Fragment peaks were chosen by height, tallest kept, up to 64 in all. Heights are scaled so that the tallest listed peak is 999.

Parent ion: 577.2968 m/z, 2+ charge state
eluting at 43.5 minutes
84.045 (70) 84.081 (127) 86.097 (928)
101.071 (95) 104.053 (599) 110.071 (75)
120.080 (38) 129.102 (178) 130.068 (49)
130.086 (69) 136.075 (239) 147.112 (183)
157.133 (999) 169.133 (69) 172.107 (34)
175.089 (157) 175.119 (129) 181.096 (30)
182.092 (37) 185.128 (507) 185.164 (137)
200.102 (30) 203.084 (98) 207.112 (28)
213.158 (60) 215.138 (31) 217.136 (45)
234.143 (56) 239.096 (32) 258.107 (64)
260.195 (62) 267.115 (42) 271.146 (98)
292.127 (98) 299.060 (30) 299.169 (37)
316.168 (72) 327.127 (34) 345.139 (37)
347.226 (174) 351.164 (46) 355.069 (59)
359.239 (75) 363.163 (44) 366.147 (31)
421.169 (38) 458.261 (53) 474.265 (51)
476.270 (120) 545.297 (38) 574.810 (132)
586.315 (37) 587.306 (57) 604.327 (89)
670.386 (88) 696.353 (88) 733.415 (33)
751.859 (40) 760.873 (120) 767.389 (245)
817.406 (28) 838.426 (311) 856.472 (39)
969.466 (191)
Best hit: ALMAYQESLK
Certainty: 99%
Elemental formula: C51H84N12O16S; Mass error: -5.1 ppm; Explained intensity: 76%; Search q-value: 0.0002; From protein: Putative Peptidyl-prolyl cis-trans isomerase D (NITMOv2_0866, A0A0K2G8J9); Protein positions: 211-220; Observed mass: 1152.579 Da
Explained peaks: 147.112: y1, 260.195: y2, 347.226: y3, 476.270: y4, 604.327: y5, 767.389: y6, 838.426: y7, 969.466: y8, 185.128: b2, 316.168: b3, 129.102: y1-H2O, 130.086: y1-NH3, 458.261: y4-H2O, 586.315: y5-H2O, 587.306: y5-NH3, 157.133: a2, 175.089: int(MA-CO), 203.084: int(MA), 258.107: int(QE), 292.127: int(YQ), 327.127: int(QES-H2O), 345.139: int(QES), 363.163: int(AYQ), 366.147: int(MAY), 421.169: int(YQE), 84.045: imm(E-H2O), 84.081: imm(K-NH3), 86.097: imm(L/I), 101.071: imm(Q), 104.053: imm(M), 136.075: imm(Y)

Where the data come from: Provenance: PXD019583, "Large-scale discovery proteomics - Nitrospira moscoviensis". Taxon: Nitrospira moscoviensis. Experimental condition: run type: fraction series; strain: M-1; genome: NZ_CP011801.1; material: cells; medium: NOB mineral salts medium with nitrite; setting: membrane bioreactor, steady state; extract: soluble protein fraction, high pH reversed-phase fractionated; fraction: high pH fraction 3. The proteins had been digested by trypsin. MS/MS acquired on Q Exactive.